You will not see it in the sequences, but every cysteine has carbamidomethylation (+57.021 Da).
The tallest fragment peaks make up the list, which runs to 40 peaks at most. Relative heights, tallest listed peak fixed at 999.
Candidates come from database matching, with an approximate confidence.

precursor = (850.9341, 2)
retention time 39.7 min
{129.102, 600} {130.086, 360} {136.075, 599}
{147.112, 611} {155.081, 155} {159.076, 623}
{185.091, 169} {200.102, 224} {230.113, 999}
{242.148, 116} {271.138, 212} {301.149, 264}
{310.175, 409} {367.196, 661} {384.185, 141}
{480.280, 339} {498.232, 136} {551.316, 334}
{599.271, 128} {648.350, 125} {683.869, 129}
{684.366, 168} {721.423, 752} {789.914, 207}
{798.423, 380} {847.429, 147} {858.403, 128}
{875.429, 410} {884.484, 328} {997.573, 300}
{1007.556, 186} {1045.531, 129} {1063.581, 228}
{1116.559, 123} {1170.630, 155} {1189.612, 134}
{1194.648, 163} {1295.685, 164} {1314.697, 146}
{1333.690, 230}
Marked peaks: no ion series assigned
Possible sequences: unknown
Observed mass: 1699.854 Da

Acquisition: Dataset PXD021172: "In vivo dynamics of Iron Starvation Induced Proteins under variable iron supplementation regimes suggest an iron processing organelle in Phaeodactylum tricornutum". Organism: Phaeodactylum tricornutum. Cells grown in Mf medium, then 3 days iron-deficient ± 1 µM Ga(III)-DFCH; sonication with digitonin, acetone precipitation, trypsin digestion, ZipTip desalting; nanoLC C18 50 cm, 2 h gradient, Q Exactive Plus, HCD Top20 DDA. Sample details: material: cells. Digestion of the proteins employed trypsin. The instrument was Q Exactive Plus.